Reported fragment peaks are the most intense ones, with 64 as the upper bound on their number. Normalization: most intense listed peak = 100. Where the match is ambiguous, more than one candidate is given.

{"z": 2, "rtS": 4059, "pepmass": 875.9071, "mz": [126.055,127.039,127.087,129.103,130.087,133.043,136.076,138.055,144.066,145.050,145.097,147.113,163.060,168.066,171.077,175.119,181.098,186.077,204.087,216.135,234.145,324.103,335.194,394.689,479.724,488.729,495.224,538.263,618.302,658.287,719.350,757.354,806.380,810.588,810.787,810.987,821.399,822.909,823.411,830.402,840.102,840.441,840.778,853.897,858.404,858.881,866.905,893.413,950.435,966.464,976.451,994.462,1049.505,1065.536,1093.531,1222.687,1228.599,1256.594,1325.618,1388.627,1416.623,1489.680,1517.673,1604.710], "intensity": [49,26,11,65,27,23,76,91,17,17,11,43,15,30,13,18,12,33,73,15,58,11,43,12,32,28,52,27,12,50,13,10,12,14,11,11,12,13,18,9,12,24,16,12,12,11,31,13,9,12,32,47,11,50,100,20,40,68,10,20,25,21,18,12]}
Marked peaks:
| m/z | ion |
|---|---|
| 129.103 | y1-H2O |
| 130.087 | y1-NH3 |
| 133.043 | immonium C(cam) |
| 136.076 | immonium Y |
| 147.113 | y1 |
| 216.135 | y2-H2O |
| 234.145 | y2 |
| 324.103 | YC[Carbamidomethyl] internal |
| 335.194 | y3 |
| 394.689 | b7-H2O++ |
| 488.729 | b9-H2O++ |
| 495.224 | y4 |
| 538.263 | b10-H2O++ |
| 618.302 | b5 |
| 658.287 | y5 |
| 719.350 | b6 |
| 757.354 | y6 |
| 806.380 | b7 |
| 858.404 | y7 |
| 866.905 | precursor-H2O++ |
| 893.413 | b8 |
| 966.464 | a9 |
| 976.451 | b9-H2O |
| 994.462 | b9 |
| 1065.536 | a10 |
| 1093.531 | b10 |
| 1228.599 | a11 |
| 1256.594 | b11 |
| 1388.627 | a12 |
| 1416.623 | b12 |
| 1489.680 | a13 |
| 1517.673 | b13 |
| 1604.710 | b14 |
Match: RGE[Carbamidomethyl]AFTSSTVYC[Carbamidomethyl]TSK (15%) or [Carbamidomethyl]-RGEAFTSSTVYC[Carbamidomethyl]TSK (10%)
The doubt is over which residue is modified.
Observed mass: 1749.800 Da

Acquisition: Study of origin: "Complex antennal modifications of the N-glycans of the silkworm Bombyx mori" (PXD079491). The material is from Bombyx mori. The study characterises the N-glycome and N-glycoproteome of the silkworm Bombyx mori larvae and pupae, including virus-susceptible and virus-resistant strains, and finds glucuronylated and phosphorylcholine-modified glycans. The deposited run is a HILIC-enriched tryptic glycopeptide sample used to identify which proteins carry these glycans. Sample conditions: extract: HILIC glycopeptide enrichment, trypsin in-solution digest. The protease used was trypsin. Note that the data were acquired on Q Exactive HF with HCD fragmentation.